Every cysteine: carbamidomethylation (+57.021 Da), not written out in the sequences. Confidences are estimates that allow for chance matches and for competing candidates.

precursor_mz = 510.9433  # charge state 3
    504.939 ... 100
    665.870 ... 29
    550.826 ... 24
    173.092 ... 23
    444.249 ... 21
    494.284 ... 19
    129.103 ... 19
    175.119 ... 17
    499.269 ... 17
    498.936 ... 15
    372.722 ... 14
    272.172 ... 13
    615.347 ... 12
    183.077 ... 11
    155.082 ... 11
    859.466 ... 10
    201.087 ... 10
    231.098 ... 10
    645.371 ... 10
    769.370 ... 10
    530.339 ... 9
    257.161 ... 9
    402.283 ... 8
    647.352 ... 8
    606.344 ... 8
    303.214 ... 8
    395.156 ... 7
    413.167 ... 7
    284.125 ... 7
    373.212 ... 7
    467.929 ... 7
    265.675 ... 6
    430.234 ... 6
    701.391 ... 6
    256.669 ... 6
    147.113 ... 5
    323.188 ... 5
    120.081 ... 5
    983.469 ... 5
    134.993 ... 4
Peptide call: EATELKDVDQVKR (0.99)
Calculated monoisotopic mass: 1529.8049 Da
Precursor error: +2.0 ppm
Intensity explained: 78%
Backbone bonds with an ion: 12 of 12
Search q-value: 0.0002
Protein match: Cct-8 (WBGene00280215, A0A2A6CM09)
Location: 161-173
Measured neutral mass: 1529.808 Da
Ions assigned: y1 +R 175.119 | y2 +K 303.214 | y3 +V 402.283 | y4 +Q 530.339 | y4²⁺ 265.675 | y5 +D 645.371 | y5²⁺ 323.188 | y6²⁺ +V 372.722 | y7 +D 859.466 | y7²⁺ 430.234 | y8²⁺ +K 494.284 | y9²⁺ +L 550.826 | y10²⁺ +E 615.347 | y11²⁺ +T 665.870 | y11³⁺ 444.249 | y12²⁺ +A 701.391 | y12³⁺ 467.929 | b2 +EA 201.087 | y4-NH3²⁺ 257.161 | y10-H2O²⁺ 606.344 | b2-H2O 183.077 | b3-H2O 284.125 | b4-H2O 413.167 | b7-H2O 769.370 | b9-H2O 983.469 | a2 173.092 | precursor-H2O³⁺ 504.939 | internal-TE 231.098

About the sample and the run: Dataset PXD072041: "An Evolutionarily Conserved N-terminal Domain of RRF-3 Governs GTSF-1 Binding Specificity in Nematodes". The study's record names Caenorhabditis briggsae and Pristionchus pacificus. Proteolysis was carried out with trypsin. How were the spectra acquired? On Q Exactive Plus, using HCD.